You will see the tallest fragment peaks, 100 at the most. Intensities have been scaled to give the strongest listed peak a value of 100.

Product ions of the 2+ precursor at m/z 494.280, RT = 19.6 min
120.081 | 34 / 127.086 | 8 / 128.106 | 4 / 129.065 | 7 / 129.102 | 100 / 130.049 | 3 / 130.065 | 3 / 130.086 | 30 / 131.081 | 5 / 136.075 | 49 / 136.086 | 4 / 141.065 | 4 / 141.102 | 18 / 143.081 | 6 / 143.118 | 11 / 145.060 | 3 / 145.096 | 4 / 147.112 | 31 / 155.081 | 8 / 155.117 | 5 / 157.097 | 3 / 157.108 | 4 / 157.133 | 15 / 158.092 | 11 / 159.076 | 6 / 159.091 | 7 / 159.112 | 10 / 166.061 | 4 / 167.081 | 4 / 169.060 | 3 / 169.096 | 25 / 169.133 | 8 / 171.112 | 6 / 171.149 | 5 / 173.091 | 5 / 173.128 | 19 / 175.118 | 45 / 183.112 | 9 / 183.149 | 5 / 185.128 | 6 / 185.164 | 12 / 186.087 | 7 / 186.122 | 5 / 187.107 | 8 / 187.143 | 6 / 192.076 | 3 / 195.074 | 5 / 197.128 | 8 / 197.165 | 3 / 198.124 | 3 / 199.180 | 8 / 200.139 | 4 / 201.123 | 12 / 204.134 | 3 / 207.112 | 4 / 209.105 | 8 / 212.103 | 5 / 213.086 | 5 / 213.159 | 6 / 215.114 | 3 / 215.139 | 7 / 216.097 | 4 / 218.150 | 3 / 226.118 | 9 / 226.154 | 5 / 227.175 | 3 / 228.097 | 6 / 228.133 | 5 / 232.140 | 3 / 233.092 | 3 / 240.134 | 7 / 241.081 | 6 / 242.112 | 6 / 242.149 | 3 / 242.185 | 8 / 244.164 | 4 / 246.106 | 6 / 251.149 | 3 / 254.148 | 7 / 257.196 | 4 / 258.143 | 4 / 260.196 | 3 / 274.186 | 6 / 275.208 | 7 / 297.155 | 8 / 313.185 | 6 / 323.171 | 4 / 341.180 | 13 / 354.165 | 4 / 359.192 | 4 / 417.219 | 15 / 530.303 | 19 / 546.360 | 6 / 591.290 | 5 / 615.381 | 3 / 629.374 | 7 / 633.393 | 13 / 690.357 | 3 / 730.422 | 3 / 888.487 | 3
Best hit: VSATVLGQGR - 99%
Modifications: none | Chemical formula: C41H74N14O14 | Calculated mass: 986.5509 Da | Explained intensity: 21% | Cleavages seen: 8 of 9 | Protein match: Large ribosomal subunit protein bL21 (rplU, A0A1H5VY40) | Position in protein: 59-68 | Neutral mass: 986.545 Da | Order taken from the database: G7-Q8
Ions assigned:
175.118: y1
232.140: y2
417.219: y4
530.303: y5
629.374: y6
730.422: y7
888.487: y9
187.107: b2
258.143: b3
359.192: b4
157.108: y1-H2O
158.092: y1-NH3
215.114: y2-NH3
169.096: b2-H2O
240.134: b3-H2O
341.180: b4-H2O
159.112: a2

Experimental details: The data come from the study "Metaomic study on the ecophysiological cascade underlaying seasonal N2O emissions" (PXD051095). Sample details: organism: wastewater treatment plant microbial community; extract: total protein, tryptic peptides. Proteins were cut into peptides with trypsin. The peptide ions were fragmented by HCD; the mass spectrometer was Q Exactive Plus.